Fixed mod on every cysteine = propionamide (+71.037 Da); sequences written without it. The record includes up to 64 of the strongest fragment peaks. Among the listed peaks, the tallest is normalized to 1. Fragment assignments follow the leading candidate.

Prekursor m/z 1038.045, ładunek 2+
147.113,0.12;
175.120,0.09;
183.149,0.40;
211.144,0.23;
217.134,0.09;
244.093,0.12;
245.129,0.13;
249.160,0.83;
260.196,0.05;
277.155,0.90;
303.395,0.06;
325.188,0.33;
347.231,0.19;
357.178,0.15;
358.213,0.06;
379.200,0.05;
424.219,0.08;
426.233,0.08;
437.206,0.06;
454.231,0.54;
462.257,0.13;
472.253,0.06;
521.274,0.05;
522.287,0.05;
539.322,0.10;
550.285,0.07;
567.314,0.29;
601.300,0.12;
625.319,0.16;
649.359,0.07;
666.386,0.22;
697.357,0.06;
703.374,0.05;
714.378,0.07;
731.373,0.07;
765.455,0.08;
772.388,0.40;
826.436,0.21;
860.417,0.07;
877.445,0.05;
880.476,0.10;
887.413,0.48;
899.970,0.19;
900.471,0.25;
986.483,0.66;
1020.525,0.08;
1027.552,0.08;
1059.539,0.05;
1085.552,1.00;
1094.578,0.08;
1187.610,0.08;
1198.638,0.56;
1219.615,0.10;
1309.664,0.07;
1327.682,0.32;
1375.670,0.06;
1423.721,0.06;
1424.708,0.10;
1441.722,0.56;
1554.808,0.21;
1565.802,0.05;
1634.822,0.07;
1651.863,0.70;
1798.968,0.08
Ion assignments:
- y1, 147.113
- internal PL-CO, 183.149
- internal PL, 211.144
- internal FP-CO, 217.134
- internal NE, 244.093
- internal FP, 245.129
- a2, 249.160
- y2, 260.196
- b2, 277.155
- internal PLN, 325.188
- y3, 347.231
- internal LNE, 357.178
- internal LFP, 358.213
- b3, 424.219
- internal PLNE, 454.231
- y4, 462.257
- internal FPLN, 472.253
- b4, 521.274
- internal PLNEI, 567.314
- y5, 625.319
- internal PLNEIV, 666.386
- b6-NH3, 731.373
- y6, 772.388
- y14(2+), 826.436
- b7-NH3, 860.417
- b7, 877.445
- y7, 887.413
- y15(2+), 899.970
- y15(2+)+i, 900.471
- y8, 986.483
- y9, 1085.552
- y10, 1198.638
- y11-H2O, 1309.664
- y11, 1327.682
- y12-H2O, 1423.721
- y12-NH3, 1424.708
- y12, 1441.722
- y13, 1554.808
- y14-NH3, 1634.822
- y14, 1651.863
Proposed peptide: YLFPLNEIVVDFYDSLK (very high)
Modifications: none | Chemical formula: C101H147N19O28 | Organism: Homo sapiens | Order not shown by the fragments: Y1-L2

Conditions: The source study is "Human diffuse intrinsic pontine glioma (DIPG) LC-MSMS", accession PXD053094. Organism: Homo sapiens. Experimental condition: material: anti-Flag immunoprecipitate from whole-cell lysate; extract: Flag affinity pull-down, SDS-PAGE gel bands. Proteolysis: trypsin. The mass spectrometer used was Q Exactive HF, with HCD as the fragmentation method.